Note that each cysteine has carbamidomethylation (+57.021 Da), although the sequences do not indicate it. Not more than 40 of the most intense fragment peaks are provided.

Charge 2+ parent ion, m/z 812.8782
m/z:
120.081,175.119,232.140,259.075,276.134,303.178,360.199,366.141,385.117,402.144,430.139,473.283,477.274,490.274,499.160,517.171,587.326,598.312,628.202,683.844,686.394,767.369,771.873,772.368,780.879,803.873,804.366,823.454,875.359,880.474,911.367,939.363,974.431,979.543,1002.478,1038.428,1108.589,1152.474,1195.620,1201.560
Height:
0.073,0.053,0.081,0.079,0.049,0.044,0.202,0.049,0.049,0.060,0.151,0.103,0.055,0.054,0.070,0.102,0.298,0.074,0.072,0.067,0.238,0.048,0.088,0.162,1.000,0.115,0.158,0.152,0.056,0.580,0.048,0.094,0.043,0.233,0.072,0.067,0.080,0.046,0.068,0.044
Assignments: 175.119 y1 +R; 232.140 y2 +G; 303.178 y3 +A; 360.199 y4 +G; 473.283 y5 +L; 587.326 y6 +N; 686.394 y7 +V; 823.454 y8 +H; 880.474 y9 +G; 979.543 y10 +V; 490.274 y10^2; 1108.589 y11 +E; 1195.620 y12 +S; 598.312 y12^2; 683.844 y14^2 +GN; 259.075 b2 +[-17.0265]-QM[+15.9949]; 430.139 b4 +GN; 517.171 b5 +S; 939.363 b9; 1038.428 b10 +V; 1152.474 b11 +N; 366.141 b4-64; 499.160 b5-18; 628.202 b6-18; 875.359 b9-64; 974.431 b10-64; 1201.560 b12-64; 402.144 a4; 911.367 a9; 780.879 precursor-64^2; 803.873 precursor-18^2; 804.366 precursor-17^2
Peptide candidates:
- [-17.0265]-QM[+15.9949]GNSEVGHVNLGAGR, probability 99%
Modified residues: cyclisation to pyroglutamate on the N-terminus and oxidation on M2
Molecular formula: C65H105N23O24S
Precursor mass error: -0.3 ppm
Intensity explained: 89%
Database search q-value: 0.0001
Residues the ladder does not order: Q1-M2, G3-N4

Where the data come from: Digestion: trypsin. Spectra were acquired by HCD fragmentation; the instrument was Orbitrap Exploris 480.